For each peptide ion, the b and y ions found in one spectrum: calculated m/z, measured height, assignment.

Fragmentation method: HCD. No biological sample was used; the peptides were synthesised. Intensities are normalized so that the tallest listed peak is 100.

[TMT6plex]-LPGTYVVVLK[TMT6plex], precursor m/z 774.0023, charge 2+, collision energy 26
343.25 / 100 b1+
1204.75 / 97 y9+
602.88 / 32 y9++
376.28 / 14 y1+
588.43 / 12 y3+
489.36 / 11 y2+
687.50 / 10 y4+
786.57 / 7 y5+
1058.64 / 7 b8+
1171.73 / 7 b9+
860.51 / 6 b6+
598.38 / 5 b4+
761.44 / 5 b5+
959.58 / 5 b7+
949.63 / 2 y6+
440.31 / 1 b2+

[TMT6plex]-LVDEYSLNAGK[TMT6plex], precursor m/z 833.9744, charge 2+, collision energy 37
557.35 / 100 b3+
343.25 / 81 b1+
686.39 / 51 b4+
433.30 / 48 y2+
618.38 / 44 y4+
504.33 / 37 y3+
442.32 / 36 b2+
936.49 / 35 b6+
818.49 / 33 y6+
849.46 / 29 b5+
376.28 / 27 y1+
1110.60 / 26 y8+
1163.61 / 24 b8+
981.56 / 22 y7+
731.46 / 21 y5+
1225.63 / 19 y9+
1324.69 / 18 y10+
1049.57 / 13 b7+
1234.65 / 11 b9+
1291.67 / 5 b10+

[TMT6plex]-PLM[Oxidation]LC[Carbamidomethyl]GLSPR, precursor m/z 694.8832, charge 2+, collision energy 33
440.31 / 100 b2+
175.12 / 90 y1+
272.17 / 75 y2+
1117.59 / 53 b8+
359.20 / 47 y3+
802.42 / 47 y7+
689.34 / 43 y6+
529.31 / 41 y5+
1030.56 / 37 b7+
587.34 / 31 b3+
700.43 / 27 b4+
917.48 / 24 b6+
860.46 / 20 b5+
949.46 / 14 y8+

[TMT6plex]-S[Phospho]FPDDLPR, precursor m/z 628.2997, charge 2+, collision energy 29
385.26 / 100 y3+
500.28 / 45 y4+
871.34 / 40 b5+
397.17 / 21 b1+
272.17 / 19 y2+
175.12 / 18 y1+
712.36 / 18 y6+
756.32 / 17 b4+
859.43 / 16 y7+
984.43 / 13 b6+
544.24 / 5 b2+
615.31 / 2 y5+
1081.48 / 1 b7+

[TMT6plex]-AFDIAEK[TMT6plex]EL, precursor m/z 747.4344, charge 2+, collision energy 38
747.42 / 100 b5+
563.30 / 22 b3+
301.21 / 10 b1+
931.57 / 7 y6+
818.48 / 6 y5+
618.40 / 6 y3+
681.89 / 6 b8++
676.39 / 5 b4+
617.37 / 4 b7++
876.47 / 4 b6+
448.28 / 4 b2+
1193.66 / 3 y8+
1046.59 / 2 y7+
466.29 / 1 y6++

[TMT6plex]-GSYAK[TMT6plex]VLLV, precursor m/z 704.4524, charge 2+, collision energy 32
589.37 / 100 b7++
645.91 / 94 b8++
532.83 / 46 b6++
483.29 / 16 b5++
374.22 / 4 b2+
537.29 / 4 b3+
287.19 / 3 b1+
608.32 / 3 b4+
871.62 / 3 y6+
231.17 / 2 y2+
800.58 / 2 y5+
1034.68 / 2 y7+
1064.65 / 2 b6+
1121.71 / 2 y8+
965.58 / 1 b5+

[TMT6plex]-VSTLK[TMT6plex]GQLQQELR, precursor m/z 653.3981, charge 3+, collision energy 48
175.12 / 100 y1+
288.20 / 84 y2+
329.24 / 49 b1+
586.87 / 42 b7++
517.32 / 40 b3+
416.27 / 32 b2+
494.33 / 24 b5++
630.40 / 18 b4+
522.84 / 15 b6++
971.53 / 14 y8+
643.42 / 11 b8++
545.30 / 8 y4+
707.45 / 8 b9++
673.36 / 7 y5+
786.45 / 7 y6+
417.25 / 5 y3+
914.51 / 3 y7+
771.47 / 2 b10++
1328.78 / 2 y9+

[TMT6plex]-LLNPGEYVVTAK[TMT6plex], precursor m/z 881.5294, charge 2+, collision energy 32
570.38 / 100 b3+
1192.68 / 74 y9+
343.25 / 55 b1+
456.34 / 54 b2+
548.36 / 39 y3+
376.28 / 29 y1+
647.43 / 29 y4+
1306.72 / 25 y10+
853.50 / 24 b6+
447.31 / 21 y2+
909.56 / 19 y6+
1115.63 / 18 b8+
1419.80 / 16 y11+
746.50 / 15 y5+
1016.56 / 15 b7+
1214.70 / 15 b9+
1095.62 / 9 y8+
1315.75 / 7 b10+
596.84 / 6 y9++
1038.60 / 6 y7+
667.43 / 4 b4+
724.46 / 4 b5+
1386.78 / 4 b11+

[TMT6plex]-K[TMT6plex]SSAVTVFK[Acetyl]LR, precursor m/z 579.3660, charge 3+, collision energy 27
466.30 / 100 b5++
566.36 / 83 b7++
416.77 / 71 b4++
175.12 / 67 y1+
516.83 / 55 b6++
805.49 / 54 y6+
724.95 / 48 b9++
381.25 / 47 b3++
605.38 / 40 y4+
639.89 / 38 b8++
294.22 / 32 b1++
337.73 / 24 b2++
781.49 / 20 b10++
904.56 / 19 y7+
704.45 / 18 y5+
458.31 / 10 y3+

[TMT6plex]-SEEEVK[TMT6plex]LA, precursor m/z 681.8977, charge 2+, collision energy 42
704.33 / 100 b4+
803.40 / 50 b5+
580.83 / 48 b6++
560.40 / 44 y3+
575.29 / 44 b3+
446.24 / 33 b2+
317.20 / 23 b1+
659.47 / 22 y4+
788.51 / 11 y5+
637.37 / 10 b7++
917.55 / 10 y6+
1046.59 / 5 y7+

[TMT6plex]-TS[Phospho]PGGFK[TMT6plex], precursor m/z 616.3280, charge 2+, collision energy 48
376.28 / 100 y1+
331.22 / 62 b1+
734.44 / 58 y5+
637.39 / 29 y4+
523.34 / 23 y2+
580.37 / 22 y3+

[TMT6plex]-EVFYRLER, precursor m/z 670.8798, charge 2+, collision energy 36
175.12 / 100 y1+
1166.64 / 48 b7+
583.82 / 44 b7++
359.21 / 34 b1+
605.35 / 24 b3+
462.76 / 21 b5++
458.28 / 17 b2+
768.41 / 15 b4+
491.78 / 12 y7++
982.55 / 11 y7+
883.48 / 9 y6+
924.51 / 8 b5+
417.25 / 5 y3+
1037.60 / 5 b6+
304.16 / 4 y2+
519.30 / 4 b6++